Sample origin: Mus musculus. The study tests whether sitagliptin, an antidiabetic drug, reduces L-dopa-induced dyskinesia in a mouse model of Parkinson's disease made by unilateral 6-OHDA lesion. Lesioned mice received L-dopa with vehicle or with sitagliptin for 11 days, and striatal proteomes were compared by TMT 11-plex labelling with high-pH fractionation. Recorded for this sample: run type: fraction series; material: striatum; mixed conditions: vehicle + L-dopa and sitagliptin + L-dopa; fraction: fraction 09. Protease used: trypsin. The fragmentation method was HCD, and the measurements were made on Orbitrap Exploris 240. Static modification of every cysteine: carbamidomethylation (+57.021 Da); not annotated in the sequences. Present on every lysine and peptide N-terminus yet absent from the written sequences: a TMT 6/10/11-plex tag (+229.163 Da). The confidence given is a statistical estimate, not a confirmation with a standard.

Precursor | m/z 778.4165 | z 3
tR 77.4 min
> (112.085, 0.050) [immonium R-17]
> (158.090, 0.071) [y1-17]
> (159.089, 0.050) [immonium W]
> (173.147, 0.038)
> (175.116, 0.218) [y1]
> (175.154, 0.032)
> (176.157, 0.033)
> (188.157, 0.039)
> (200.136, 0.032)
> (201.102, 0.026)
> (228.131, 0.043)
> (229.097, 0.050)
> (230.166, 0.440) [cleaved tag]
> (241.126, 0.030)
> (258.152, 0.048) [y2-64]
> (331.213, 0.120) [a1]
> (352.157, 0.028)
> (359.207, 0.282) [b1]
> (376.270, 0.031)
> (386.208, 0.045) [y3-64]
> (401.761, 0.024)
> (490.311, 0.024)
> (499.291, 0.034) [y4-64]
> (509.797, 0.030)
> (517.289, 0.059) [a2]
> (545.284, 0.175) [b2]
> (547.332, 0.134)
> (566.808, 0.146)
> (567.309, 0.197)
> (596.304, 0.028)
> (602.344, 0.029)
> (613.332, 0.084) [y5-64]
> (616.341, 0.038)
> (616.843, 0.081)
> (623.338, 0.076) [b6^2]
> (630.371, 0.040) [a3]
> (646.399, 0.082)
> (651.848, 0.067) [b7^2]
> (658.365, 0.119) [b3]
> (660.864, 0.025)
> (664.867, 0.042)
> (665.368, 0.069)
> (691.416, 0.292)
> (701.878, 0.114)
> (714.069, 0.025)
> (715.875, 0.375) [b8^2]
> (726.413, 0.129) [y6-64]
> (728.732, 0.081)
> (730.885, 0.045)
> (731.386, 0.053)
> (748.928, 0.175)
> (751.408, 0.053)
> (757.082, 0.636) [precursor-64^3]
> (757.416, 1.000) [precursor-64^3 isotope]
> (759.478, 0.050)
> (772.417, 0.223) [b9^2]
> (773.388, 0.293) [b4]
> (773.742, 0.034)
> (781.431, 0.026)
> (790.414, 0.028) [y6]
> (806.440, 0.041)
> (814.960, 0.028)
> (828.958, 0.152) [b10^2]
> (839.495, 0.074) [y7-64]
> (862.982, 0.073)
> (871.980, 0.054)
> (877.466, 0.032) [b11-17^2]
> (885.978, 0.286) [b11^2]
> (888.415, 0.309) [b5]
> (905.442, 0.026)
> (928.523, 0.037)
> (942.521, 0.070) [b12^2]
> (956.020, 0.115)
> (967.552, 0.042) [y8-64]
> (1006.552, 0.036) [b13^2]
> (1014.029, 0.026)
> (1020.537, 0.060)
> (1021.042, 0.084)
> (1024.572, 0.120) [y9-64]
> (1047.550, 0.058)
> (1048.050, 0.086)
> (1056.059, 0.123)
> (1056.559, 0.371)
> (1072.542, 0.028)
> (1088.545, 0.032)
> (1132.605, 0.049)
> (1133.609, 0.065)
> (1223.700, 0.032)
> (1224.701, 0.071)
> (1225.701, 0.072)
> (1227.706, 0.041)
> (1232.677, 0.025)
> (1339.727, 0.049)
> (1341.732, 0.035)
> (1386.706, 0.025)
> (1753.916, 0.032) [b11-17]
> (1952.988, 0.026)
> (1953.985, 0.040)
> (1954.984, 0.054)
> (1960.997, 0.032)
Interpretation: EWLDDKGQILNIQM[Oxidation]R [0.99]
PTMs: oxidation on M14; Elemental formula: C97[13C]8H171N25[15N]2O30S; Theoretical neutral mass: 2332.2615 Da; Error: -14.5 ppm; Bond coverage: 14 of 14; Taxon: Mus musculus
Probable second peptide in the scan: VKDTDDVPMILVGNK, charge 3, m/z 777.78; its peaks: y1 376.270, y2 490.311, y3 547.332, y4 646.399, y5 759.478, b6 1132.605